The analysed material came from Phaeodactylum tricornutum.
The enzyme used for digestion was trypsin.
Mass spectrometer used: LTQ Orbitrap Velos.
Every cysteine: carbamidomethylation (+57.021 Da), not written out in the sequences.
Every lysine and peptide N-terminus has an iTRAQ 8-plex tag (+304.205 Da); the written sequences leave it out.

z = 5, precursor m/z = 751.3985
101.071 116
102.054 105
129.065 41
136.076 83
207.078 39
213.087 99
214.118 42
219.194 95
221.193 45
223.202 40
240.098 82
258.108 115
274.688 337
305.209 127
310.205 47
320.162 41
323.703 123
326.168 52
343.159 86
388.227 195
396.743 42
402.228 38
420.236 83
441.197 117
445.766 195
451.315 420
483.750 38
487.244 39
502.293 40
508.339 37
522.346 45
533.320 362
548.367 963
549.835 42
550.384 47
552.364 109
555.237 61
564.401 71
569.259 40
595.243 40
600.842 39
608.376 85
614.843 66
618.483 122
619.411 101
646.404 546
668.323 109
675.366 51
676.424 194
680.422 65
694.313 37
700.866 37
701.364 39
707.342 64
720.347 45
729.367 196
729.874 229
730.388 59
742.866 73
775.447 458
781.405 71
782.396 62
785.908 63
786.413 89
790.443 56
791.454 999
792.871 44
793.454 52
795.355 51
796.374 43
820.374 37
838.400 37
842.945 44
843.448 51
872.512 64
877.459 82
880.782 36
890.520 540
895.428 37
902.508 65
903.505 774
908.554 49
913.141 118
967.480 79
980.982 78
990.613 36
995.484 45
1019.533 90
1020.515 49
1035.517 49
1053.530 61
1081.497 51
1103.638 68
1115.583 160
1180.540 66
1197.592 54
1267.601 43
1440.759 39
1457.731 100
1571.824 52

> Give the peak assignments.
ion	m/z
y1+	451.315
y2+	548.367
y2++	274.688
y3+	619.411
y3++	310.205
y4+	676.424
y5+	791.454
y6+	890.520
y6++	445.766
y8+	1103.638
y13++	842.945
b1+	420.236
b2+	533.320
b3+	646.404
b4+	775.447
b5+	903.505
b7+	1115.583
b11+	1457.731
int GA	129.065
int PD	213.087
int NV	214.118
int EQ-H2O	240.098
int EQ	258.108
int PDI	326.168
int IDGG	343.159
int PDID	441.197
int PDIDGG	555.237
immonium Q	101.071
immonium E	102.054
intact tag	305.209
y13++ iso1	843.448

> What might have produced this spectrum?
DLLEQPDIDGGLIGGASLTADFFNVVN(+0.98)GAPK
Conf.: 99%

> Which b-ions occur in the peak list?
b1, b2, b3, b4, b5, b7 and b11.

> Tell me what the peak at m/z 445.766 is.
The m/z 445.766 peak is y6++, meaning the last 6 residues (VNGAPK), charge 2+.

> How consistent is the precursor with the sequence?
The calculated m/z equals 751.4027; accordingly, the error equals -5.6 ppm.